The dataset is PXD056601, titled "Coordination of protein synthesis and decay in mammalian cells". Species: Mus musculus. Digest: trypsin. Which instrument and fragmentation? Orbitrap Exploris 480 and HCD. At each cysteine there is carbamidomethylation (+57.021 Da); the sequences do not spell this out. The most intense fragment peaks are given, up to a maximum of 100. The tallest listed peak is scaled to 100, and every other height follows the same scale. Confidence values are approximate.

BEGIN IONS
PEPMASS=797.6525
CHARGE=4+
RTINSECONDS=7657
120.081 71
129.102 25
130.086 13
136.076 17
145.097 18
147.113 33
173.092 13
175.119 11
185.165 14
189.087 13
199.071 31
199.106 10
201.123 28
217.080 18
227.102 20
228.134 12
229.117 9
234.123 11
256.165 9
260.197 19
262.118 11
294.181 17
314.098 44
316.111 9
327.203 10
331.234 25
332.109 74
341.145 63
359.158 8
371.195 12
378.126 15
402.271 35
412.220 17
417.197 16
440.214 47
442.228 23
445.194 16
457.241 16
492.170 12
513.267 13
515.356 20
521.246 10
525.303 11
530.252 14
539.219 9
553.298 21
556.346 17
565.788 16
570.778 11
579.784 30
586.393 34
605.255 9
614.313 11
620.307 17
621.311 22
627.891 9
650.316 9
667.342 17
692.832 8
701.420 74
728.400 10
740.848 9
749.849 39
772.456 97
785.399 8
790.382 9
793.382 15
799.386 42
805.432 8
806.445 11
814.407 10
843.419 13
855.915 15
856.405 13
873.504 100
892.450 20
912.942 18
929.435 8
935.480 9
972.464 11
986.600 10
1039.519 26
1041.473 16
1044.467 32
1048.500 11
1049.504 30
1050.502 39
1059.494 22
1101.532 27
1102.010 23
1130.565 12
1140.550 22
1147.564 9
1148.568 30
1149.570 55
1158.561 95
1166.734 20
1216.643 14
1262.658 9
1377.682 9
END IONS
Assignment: KKEAVGDDESVPENVLNFDDLTADALAALK
Match confidence: firm, 99%
Competing matches: none close
Formula: C138H223N35O51
Monoisotopic mass: 3186.5932 Da
Precursor error: -3.9 ppm
Intensity explained: 60%
Bonds covered: 22 of 29
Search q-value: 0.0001
Source protein: Serine--tRNA ligase, cytoplasmic (Sars1, P26638)
Location: 70-99
Protein's organism: Mus musculus
Measured neutral mass: 3186.581 Da
Fragment ions: 120.08 imm F, 129.10 b2++, 130.09 y1-NH3+, 145.10 internal TA-CO, 147.11 y1+, 173.09 internal TA, 199.11 internal PE-CO, 201.12 internal DL-CO, 227.10 internal PE, 228.13 internal LN, 229.12 internal DL, 234.12 internal NF-CO, 256.17 internal ALA, 260.20 y2+, 262.12 internal NF, 327.20 internal NVL, 331.23 y3+, 341.15 internal PEN, 359.16 internal TADA, 371.20 internal ADAL, 378.13 internal FDD, 402.27 y4+, 440.21 internal VPEN, 492.17 internal NFDD, 515.36 y5+, 521.25 b10-H2O++, 530.25 b10++, 553.30 internal PENVL, 556.35 b5+, 570.78 b11-H2O++, 579.78 b11++, 586.39 y6+, 667.34 internal PENVLN, 692.83 b13++, 701.42 y7+, 728.40 b7+, 740.85 b14-H2O++, 749.85 b14++, 772.46 y8+, 790.38 b15-H2O++, 799.39 b15++, 843.42 b8+, 873.50 y9+, 912.94 b17++, 972.46 b9+, 986.60 y10+, 1041.47 b10-H2O+, 1059.49 b10+, 1130.57 a11+, 1140.55 b11-H2O+, 1158.56 b11+, 1216.64 y12+
Looks chimeric with: DTDIVDEAIYYFK [z=2] - 217.08 b2+, 294.18 y2+, 332.11 b3+, 445.19 b4+, 457.24 y3+, 620.31 y4+, 1048.50 y8+, 1147.56 y9+